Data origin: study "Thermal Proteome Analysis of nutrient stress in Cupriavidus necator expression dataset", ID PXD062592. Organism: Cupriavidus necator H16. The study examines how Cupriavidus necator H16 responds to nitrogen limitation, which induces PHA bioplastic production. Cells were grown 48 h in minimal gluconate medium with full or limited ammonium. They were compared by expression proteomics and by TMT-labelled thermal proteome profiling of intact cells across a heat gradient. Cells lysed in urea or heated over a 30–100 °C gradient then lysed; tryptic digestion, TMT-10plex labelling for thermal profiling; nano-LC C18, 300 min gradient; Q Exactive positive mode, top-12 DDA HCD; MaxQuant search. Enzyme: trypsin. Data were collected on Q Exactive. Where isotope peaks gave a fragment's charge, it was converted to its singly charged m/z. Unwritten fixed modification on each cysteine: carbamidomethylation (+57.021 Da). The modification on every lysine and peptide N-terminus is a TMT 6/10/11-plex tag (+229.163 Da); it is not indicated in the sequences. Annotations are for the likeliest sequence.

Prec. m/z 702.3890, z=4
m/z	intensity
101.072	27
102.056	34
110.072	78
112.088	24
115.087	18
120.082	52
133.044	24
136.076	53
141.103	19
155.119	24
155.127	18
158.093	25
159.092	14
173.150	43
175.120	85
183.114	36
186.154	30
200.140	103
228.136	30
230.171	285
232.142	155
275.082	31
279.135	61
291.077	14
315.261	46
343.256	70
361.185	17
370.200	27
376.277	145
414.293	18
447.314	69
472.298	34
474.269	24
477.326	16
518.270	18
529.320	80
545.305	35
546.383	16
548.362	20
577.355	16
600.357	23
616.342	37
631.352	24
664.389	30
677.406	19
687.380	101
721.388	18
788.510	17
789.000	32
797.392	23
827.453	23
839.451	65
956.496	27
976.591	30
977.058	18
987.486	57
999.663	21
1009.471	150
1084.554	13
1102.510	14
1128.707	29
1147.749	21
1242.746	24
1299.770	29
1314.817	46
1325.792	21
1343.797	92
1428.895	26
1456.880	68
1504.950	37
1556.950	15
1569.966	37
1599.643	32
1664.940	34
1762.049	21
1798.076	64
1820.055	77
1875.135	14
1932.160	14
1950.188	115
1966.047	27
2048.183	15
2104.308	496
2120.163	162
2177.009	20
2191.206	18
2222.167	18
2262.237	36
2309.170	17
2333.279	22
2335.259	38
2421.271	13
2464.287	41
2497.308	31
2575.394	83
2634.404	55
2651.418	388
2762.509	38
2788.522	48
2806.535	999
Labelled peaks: 102.056 immonium E, 112.088 immonium R-NH3, 158.093 y1-NH3, 175.120 y1, 230.171 tag ion, 232.142 y2, 315.261 a1, 343.256 b1, 361.185 y3, 472.298 b2, 474.269 y4, 545.305 y5, 616.342 y6, 687.380 y7, 987.486 y11, 999.663 b5, 1128.707 b6, 1242.746 b7, 1325.792 b8-H2O, 1343.797 b8, 1428.895 a9, 1456.880 b9, 1569.966 b10, 1820.055 b12, 2120.163 b16, 2191.206 b17, 2222.167 y20, 2262.237 b18, 2333.279 b19, 2335.259 y21, 2464.287 y22, 2575.394 b21, 2806.535 parent
Rank 1: IEIGKENTIIIDGAGDAAAIEGR + a sodium ion in place of a proton (+21.982 Da) (site open) 0.90
Organism: Cupriavidus necator